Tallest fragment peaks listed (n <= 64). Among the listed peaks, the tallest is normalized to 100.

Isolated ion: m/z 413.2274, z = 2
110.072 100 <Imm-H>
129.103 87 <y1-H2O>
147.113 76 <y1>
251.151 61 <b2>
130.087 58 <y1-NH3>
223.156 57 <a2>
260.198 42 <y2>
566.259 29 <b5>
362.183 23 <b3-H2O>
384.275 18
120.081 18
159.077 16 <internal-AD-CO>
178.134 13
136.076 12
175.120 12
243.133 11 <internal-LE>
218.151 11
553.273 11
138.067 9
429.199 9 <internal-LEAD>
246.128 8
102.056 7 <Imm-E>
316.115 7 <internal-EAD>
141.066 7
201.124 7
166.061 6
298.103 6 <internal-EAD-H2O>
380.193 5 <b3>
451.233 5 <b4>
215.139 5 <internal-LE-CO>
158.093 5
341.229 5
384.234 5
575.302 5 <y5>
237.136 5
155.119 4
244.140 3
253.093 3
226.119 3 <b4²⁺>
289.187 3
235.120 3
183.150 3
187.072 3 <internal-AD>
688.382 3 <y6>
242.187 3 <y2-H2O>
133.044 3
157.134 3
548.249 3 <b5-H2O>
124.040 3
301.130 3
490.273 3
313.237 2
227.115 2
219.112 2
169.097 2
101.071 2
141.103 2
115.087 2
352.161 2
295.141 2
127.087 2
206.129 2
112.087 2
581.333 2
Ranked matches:
#1 HLEADIK | 99%
Modified residues: none
Monoisotopic mass: 824.4392 Da
Precursor mass error: +1.2 ppm
Bond coverage: 6 of 6
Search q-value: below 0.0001
From protein: KapG protein (NCU06578, Q7S8N6)
Precursor neutral mass: 824.440 Da
Stretches of unproven order: none

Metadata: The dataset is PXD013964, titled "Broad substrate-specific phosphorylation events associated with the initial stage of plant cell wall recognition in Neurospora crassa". The sample derives from Neurospora crassa. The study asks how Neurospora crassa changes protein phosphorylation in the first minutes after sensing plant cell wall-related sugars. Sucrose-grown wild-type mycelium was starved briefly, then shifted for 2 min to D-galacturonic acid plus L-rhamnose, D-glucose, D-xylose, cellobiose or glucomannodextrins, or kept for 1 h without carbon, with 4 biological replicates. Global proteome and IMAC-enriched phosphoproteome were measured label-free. Sample conditions: strain: FGSC 2489; genotype: wild type; medium: Vogel's salts, pre-grown on 2% sucrose; treatment: D-xylose; dose: 2 mM; time: 2 minute. Digestion of the proteins employed trypsin. Mass spectrometer: Q Exactive.